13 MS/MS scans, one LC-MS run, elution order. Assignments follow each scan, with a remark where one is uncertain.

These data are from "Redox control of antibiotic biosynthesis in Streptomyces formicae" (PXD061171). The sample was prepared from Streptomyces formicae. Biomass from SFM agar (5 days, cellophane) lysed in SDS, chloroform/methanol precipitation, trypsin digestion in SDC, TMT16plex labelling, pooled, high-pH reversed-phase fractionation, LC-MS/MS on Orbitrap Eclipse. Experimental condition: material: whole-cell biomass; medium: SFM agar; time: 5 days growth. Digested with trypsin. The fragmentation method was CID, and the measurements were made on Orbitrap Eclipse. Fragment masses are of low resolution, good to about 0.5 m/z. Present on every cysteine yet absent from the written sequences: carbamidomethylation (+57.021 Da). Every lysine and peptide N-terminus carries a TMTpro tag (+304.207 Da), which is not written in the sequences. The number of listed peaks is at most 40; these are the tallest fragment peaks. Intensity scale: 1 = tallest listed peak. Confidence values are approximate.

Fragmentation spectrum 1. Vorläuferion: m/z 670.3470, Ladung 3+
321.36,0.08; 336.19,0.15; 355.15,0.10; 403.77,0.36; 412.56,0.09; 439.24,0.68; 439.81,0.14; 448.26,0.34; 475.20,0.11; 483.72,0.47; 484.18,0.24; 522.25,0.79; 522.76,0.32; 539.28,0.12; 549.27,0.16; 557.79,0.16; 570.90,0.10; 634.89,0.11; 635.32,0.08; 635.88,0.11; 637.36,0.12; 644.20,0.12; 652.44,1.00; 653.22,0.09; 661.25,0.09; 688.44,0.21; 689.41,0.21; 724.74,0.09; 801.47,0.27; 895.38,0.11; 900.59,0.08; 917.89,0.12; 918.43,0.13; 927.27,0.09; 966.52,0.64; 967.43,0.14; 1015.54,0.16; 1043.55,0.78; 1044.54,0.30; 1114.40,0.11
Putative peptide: AAFETAAPEQGASDLAR
Probability correct: 90%
Close rivals: n/a
Bonds covered: 5 of 16; Neutral mass: 2008.019 Da
What each peak is: y10 2+ (522.25), y10 (1043.55), b7 (966.52), b6 2+ (448.26), y10 isotope (1044.54), y11 2+ (557.79), b7 isotope (967.43), b16 2+ (918.43), y13 2+ (644.20), b6 (895.38), y11 (1114.40), y13-H2O 2+ (634.89), b10 2+ (661.25)

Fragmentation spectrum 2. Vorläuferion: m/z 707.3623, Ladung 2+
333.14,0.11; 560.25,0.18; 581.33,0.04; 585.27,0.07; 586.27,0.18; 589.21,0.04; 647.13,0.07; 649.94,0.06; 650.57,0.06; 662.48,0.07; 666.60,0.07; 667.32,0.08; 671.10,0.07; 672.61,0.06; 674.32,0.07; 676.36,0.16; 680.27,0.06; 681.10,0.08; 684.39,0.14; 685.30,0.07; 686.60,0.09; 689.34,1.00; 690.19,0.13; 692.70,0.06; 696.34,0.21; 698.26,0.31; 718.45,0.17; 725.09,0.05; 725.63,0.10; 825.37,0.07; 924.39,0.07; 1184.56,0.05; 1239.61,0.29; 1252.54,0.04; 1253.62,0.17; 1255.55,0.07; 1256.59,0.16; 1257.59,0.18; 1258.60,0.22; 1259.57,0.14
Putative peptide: FEDEVTVDR
Probability correct: 99%
Close rivals: n/a
Bonds covered: 5 of 8; Neutral mass: 1412.710 Da
What each peak is: prec-H2O 2+ (698.26), b8 (1239.61), b3 (696.34), y6 (718.45), b5 (924.39), b4 (825.37), b2 (581.33), y5 (589.21)

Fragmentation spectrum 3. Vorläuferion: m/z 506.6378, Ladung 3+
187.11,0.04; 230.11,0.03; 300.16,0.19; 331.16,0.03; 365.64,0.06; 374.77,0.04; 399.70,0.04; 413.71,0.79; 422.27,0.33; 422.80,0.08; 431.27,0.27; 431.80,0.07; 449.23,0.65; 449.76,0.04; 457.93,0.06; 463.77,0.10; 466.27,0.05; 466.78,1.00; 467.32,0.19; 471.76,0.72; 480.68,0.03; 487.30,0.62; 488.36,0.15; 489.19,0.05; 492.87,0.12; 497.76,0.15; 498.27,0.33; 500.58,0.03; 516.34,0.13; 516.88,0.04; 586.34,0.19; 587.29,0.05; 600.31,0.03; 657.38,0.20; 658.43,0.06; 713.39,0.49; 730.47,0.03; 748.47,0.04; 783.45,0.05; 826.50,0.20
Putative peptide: SAVVSLAVPSGAR
Probability correct: 90%
Close rivals: n/a
Bonds covered: 4 of 12; Neutral mass: 1516.892 Da
What each peak is: b7 2+ (466.78), y5 (487.30), b6-H2O 2+ (422.27), b6 2+ (431.27), y7 (657.38), y6 (586.34), y5 isotope (488.36), b8 2+ (516.34), y7 isotope (658.43), b7-H2O 2+ (457.93), y6 isotope (587.29), b5 (748.47), b5-H2O (730.47)

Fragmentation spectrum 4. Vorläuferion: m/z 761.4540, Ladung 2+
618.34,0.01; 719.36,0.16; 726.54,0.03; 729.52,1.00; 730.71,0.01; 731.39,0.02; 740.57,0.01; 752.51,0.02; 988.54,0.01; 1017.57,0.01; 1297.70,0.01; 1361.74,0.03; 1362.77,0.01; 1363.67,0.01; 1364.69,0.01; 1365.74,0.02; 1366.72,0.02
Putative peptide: TVLIQEM[Oxidation]IVR
Probability correct: 90%
Close rivals: n/a
Bonds covered: 2 of 9; Neutral mass: 1520.893 Da
What each peak is: b4 (731.39), b6 (988.54)

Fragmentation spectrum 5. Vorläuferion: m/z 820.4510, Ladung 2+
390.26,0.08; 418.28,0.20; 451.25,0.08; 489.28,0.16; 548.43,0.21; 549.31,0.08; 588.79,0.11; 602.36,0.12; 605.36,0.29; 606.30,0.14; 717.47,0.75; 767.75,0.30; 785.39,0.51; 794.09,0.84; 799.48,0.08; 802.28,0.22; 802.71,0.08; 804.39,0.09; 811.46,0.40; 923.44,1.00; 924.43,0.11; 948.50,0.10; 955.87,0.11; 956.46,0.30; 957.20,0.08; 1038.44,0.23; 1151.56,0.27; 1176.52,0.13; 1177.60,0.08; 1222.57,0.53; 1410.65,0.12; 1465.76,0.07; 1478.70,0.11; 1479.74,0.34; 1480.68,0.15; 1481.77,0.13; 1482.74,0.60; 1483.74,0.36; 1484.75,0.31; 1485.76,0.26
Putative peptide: LALDSSGPYGSLR
Probability correct: 99%
Close rivals: n/a
Bonds covered: 7 of 12; Neutral mass: 1638.887 Da
What each peak is: y9 (923.44), b4 (717.47), y12 (1222.57), prec-H2O 2+ (811.46), y11 (1151.56), y10 (1038.44), b1 (418.28), b2 (489.28), b3 (602.36), y9 isotope (924.43), b7 (948.50), b5 (804.39), a1 (390.26), b12 (1465.76)

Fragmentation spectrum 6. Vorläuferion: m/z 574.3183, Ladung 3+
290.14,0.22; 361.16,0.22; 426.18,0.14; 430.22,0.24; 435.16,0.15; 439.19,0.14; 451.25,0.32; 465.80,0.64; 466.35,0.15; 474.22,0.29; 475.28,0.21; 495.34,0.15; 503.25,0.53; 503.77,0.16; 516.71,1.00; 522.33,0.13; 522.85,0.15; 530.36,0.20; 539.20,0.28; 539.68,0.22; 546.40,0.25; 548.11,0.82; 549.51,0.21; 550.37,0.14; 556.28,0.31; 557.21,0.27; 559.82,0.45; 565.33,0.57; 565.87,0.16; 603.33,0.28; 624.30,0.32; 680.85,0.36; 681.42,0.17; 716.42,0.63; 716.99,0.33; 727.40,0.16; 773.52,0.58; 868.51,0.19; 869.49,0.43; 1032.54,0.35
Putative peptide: TALAESAGLELADR
Probability correct: 99%
Close rivals: n/a
Bonds covered: 7 of 13; Neutral mass: 1719.933 Da
What each peak is: b7-H2O 2+ (465.80), y6 (716.42), y7 (773.52), b8 2+ (503.25), b9 2+ (559.82), b11 2+ (680.85), b10 2+ (624.30), y4 (474.22), y5 (603.33), y3 (361.16), y2 (290.14), y9 2+ (466.35)

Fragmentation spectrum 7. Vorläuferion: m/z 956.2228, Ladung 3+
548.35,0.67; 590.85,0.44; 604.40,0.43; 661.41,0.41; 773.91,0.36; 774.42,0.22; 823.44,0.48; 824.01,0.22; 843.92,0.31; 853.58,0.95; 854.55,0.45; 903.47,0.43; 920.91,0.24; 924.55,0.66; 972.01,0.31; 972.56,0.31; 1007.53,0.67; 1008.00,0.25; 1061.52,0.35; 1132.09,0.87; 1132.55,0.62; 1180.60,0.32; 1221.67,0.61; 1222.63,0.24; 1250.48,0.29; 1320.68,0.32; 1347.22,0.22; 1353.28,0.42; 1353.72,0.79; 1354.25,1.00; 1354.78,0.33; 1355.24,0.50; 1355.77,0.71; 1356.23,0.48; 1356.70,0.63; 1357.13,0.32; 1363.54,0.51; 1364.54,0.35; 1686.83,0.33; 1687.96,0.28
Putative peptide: ALDSGKPLGVVCHAPAALLAAAR
Probability correct: 90%
Close rivals: n/a
Bonds covered: 8 of 22; Neutral mass: 2865.647 Da
What each peak is: y9 (853.58), y20 2+ (1132.09), b14 2+ (1007.53), y10 (924.55), y12 (1221.67), b11 2+ (823.44), y9 isotope (854.55), b6 2+ (590.85), b12 2+ (903.47), b3 (604.40), b10 2+ (773.91), y11 (1061.52), y17 (1686.83), y13 (1320.68), b13 2+ (972.01), y17 2+ (843.92), y17 isotope (1687.96), y12 isotope (1222.63), b22 2+ (1347.22)

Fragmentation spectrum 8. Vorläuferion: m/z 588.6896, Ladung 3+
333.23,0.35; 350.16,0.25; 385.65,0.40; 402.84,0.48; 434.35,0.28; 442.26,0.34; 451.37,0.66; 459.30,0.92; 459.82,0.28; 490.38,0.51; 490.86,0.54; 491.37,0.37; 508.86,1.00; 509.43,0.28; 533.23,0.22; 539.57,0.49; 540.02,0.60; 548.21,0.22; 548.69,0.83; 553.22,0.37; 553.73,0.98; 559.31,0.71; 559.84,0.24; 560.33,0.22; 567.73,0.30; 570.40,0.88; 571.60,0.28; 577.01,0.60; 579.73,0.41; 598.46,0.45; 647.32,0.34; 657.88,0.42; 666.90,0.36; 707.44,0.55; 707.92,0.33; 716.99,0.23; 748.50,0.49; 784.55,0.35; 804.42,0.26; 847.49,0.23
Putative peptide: ATTLILVTNTVSAR
Probability correct: 90%
Close rivals: n/a
Bonds covered: 7 of 13; Neutral mass: 1763.047 Da
What each peak is: b7 2+ (508.86), b8 2+ (559.31), y7 (748.50), b10 2+ (666.90), y3 (333.23), y6 (647.32), b5 (804.42), y8 (847.49), y5 (533.23)

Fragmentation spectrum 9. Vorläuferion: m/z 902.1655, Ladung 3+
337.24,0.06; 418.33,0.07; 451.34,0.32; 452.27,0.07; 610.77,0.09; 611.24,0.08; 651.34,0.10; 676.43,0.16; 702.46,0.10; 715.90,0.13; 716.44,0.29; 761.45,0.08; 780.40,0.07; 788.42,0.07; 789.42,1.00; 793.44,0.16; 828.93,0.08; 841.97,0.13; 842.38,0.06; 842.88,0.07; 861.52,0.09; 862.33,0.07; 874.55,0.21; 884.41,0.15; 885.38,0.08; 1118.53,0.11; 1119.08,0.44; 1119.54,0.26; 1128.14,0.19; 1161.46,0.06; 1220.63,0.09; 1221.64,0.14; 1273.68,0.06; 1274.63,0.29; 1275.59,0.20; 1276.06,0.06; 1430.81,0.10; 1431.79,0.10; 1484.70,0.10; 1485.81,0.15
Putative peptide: VLEAEAEDLPLPDEVETVK
Probability correct: 90%
Close rivals: n/a
Bonds covered: 6 of 18; Neutral mass: 2703.475 Da
What each peak is: b18-H2O 2+ (1119.08), y1 (451.34), b9 (1274.63), b9 isotope (1275.59), y10 2+ (715.90), b11 (1484.70), y10 isotope (1431.79), y10 (1430.81), y3 (651.34), y8 (1220.63), y8 2+ (610.77), y5-H2O (861.52), y1 isotope (452.27), y4 (780.40), b8 (1161.46)

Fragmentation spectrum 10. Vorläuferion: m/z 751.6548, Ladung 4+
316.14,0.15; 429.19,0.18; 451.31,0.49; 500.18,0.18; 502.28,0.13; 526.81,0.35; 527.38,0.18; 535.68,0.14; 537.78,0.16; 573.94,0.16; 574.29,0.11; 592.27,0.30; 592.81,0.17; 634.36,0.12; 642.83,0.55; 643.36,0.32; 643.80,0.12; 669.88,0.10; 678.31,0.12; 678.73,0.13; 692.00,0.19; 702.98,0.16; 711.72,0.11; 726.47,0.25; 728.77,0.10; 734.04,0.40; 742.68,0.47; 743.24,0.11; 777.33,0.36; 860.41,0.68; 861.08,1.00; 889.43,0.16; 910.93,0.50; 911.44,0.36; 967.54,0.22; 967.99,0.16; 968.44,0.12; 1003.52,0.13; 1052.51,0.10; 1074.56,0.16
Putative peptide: EGLFATFLTPASVAEEGQEDKR
Probability correct: 60%
Close rivals: other (confidence 40%)
Neutral mass: 3002.590 Da
What each peak is: y13 2+ (860.41), y14 2+ (910.93), y15 2+ (967.54), b7-H2O (1052.51)

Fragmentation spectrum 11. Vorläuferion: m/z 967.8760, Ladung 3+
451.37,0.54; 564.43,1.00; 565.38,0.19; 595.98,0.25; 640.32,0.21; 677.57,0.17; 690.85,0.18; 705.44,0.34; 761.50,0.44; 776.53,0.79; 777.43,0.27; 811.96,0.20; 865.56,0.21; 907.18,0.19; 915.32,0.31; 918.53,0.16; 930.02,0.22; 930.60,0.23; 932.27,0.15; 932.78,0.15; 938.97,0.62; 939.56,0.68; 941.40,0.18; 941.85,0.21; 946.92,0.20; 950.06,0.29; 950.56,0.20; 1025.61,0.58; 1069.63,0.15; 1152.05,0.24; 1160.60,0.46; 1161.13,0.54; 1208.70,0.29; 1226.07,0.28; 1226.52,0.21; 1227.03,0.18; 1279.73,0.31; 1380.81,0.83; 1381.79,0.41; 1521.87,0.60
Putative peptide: STVIAPSTFATPWNVCTSILK
Probability correct: 99%
Close rivals: n/a
Bonds covered: 11 of 20; Neutral mass: 2900.606 Da
What each peak is: y2 (564.43), b11 (1380.81), b5 (776.53), b15 2+ (938.97), y10 (1521.87), y6 (1025.61), y1 (451.37), b19-H2O 2+ (1160.60), y10 2+ (761.50), b11 isotope (1381.79), b4 (705.44), b10 (1279.73), b9 (1208.70), b20 2+ (1226.07), b5 isotope (777.43), b15-H2O 2+ (930.02), b10 2+ (640.32), y5 (865.56), y11 2+ (811.96), y2 isotope (565.38), b11 2+ (690.85), y3 (677.57), b17 2+ (1069.63)

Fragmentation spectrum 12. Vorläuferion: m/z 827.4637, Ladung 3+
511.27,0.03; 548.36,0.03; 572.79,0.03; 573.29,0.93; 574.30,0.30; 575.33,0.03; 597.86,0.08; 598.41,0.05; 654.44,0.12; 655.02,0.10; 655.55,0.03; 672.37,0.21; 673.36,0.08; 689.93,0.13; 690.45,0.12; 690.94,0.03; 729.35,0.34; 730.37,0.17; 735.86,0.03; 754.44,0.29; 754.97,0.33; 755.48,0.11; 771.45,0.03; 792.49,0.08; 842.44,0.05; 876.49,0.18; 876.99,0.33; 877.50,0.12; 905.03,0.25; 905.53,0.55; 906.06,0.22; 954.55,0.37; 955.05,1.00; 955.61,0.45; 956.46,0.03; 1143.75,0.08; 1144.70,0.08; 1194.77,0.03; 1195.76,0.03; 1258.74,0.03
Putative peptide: IAEPLPVAVIAEMLGVPEGDR
Probability correct: 90%
Close rivals: n/a
Bonds covered: 7 of 20; Neutral mass: 2479.369 Da
What each peak is: b16 2+ (955.05), y5 (573.29), b15 2+ (905.53), y7 (729.35), b14 2+ (876.99), y5 isotope (574.30), b12 2+ (754.44), y6 (672.37), y7 isotope (730.37), b11 2+ (689.93), b10 2+ or y6-H2O (654.44), y6 isotope (673.36), y8 (842.44), b9 (1194.77)

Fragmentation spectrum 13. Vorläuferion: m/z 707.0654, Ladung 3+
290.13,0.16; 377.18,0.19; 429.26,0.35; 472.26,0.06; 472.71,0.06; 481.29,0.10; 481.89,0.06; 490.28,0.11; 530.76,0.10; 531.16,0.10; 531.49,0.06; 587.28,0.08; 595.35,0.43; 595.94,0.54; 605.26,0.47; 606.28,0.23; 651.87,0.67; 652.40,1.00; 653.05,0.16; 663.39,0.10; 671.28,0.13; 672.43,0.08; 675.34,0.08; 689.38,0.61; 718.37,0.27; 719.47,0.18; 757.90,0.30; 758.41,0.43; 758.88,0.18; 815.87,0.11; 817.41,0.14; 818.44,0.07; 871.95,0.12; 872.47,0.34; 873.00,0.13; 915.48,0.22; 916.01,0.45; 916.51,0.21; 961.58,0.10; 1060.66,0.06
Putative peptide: VVEDTIVELVLDLSDR
Probability correct: 90%
Close rivals: n/a
Bonds covered: 9 of 15; Neutral mass: 2118.174 Da
What each peak is: b9 2+ (651.87), y5 (605.26), b14 2+ (916.01), b11 2+ (758.41), b8 2+ (595.35), b13 2+ (872.47), y6 (718.37), y5 isotope (606.28), y3 (377.18), y2 (290.13), y7 (817.41), b12 2+ (815.87), y4 (490.28), b6 2+ (481.29), b6 (961.58), y9 2+ or b7 2+ (530.76), y5-H2O (587.28), y7 isotope (818.44), y4-H2O (472.26), b7 (1060.66)